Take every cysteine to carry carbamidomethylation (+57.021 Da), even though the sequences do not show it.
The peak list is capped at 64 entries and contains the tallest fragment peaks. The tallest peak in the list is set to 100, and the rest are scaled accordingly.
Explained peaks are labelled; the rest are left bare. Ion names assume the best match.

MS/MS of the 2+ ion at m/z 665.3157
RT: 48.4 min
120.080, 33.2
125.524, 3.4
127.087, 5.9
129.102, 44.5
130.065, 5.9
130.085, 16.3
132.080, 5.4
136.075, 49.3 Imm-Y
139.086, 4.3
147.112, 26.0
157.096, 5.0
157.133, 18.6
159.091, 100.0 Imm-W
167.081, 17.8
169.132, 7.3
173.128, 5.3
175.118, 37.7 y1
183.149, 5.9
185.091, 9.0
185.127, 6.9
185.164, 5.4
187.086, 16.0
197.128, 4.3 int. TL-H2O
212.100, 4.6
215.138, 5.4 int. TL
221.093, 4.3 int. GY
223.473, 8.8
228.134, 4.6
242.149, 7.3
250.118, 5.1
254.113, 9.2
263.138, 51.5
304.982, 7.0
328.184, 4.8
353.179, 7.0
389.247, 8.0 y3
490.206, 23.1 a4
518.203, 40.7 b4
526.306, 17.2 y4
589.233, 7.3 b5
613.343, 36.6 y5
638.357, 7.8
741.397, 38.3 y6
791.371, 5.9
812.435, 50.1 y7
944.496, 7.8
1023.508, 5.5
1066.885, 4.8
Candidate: [-17.0265]-QGYWAQSHTLR
Certainty: 99%
Close rivals: n/a
Modified residues: cyclisation to pyroglutamate on the N-terminus
Chemical formula: C60H84N18O17
Monoisotopic mass: 1328.6262 Da
Precursor mass error: -7.0 ppm
Bond coverage: 6 of 10

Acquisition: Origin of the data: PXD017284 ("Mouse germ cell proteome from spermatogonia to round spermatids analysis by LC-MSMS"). Sample source (organism): Mus musculus. The sample: material: male germ cells; fraction: fraction 4. Proteolysis: trypsin. Fragmentation by HCD; spectra measured on Q Exactive HF.